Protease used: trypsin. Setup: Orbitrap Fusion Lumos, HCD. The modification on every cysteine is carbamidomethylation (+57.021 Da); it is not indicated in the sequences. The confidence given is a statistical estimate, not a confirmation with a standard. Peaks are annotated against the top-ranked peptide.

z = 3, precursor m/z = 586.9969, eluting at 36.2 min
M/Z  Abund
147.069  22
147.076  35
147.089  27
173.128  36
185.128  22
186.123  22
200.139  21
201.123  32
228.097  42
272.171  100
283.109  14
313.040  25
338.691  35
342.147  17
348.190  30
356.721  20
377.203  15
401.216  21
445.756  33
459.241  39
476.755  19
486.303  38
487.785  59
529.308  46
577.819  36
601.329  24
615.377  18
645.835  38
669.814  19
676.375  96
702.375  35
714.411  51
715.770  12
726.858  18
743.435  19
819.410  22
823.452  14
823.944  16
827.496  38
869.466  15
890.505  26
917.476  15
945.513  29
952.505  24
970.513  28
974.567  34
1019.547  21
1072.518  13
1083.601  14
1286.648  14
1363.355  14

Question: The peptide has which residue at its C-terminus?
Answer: R = arginine.

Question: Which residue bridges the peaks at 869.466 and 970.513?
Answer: Gap 101.047: threonine (T), residue mass 101.048.

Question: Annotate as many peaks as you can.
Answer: a3 at 200.139; y2 at 272.171; y5++ at 338.691; y3 at 401.216; y7++ at 445.756; b10-H2O++ at 476.755; y4 at 529.308; y11++ at 645.835; y5 at 676.375; y12++ at 702.375; y15++ at 823.452; b9 at 869.466; y7 at 890.505; b10-H2O at 952.505; b10 at 970.513; y8 at 1019.547; b11 at 1083.601

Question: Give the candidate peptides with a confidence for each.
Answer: LGGKIDGVETIFKEPR
Confidence: firm

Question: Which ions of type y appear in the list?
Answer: y2, y3, y4, y5, y7, y8, y11, y12 and y15.

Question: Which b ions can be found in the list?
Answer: b9, b10 and b11.